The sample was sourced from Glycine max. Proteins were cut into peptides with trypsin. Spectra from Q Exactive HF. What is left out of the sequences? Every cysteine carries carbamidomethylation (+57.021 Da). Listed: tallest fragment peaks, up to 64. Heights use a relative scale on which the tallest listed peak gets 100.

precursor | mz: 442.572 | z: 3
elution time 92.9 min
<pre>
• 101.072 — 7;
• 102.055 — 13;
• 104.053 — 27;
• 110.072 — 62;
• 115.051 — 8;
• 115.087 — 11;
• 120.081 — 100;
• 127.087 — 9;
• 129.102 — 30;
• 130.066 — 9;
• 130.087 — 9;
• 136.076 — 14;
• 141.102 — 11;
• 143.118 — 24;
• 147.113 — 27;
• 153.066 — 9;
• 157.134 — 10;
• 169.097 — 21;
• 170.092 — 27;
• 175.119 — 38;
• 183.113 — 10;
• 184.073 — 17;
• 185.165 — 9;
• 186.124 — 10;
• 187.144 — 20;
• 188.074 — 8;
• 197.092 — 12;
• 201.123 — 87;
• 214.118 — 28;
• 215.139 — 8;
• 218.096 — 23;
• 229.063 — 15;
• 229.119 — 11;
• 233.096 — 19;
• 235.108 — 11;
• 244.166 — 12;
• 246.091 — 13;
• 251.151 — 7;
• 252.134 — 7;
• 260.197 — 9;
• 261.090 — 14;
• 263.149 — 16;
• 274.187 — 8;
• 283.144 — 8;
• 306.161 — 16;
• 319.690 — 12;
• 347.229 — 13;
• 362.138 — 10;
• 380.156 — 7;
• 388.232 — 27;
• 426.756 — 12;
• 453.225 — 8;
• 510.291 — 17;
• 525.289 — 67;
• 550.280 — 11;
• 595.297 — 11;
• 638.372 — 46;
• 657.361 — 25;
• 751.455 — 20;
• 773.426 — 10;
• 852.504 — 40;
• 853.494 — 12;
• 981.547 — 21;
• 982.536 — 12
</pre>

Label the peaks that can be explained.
[(102.055, "imm. E"), (104.053, "imm. M"), (110.072, "imm. H"), (175.119, "y1"), (186.124, "a2"), (197.092, "b2-NH3"), (214.118, "b2"), (263.149, "y4++"), (274.187, "y2"), (319.690, "y5++"), (362.138, "int. MET"), (388.232, "y3"), (426.756, "y7++"), (525.289, "y4"), (638.372, "y5"), (751.455, "y6"), (852.504, "y7"), (981.547, "y8")]

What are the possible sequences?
{"VNMETLIHNVR": "high"}

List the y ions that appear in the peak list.
y1, y2, y3, y4, y5, y6, y7 and y8.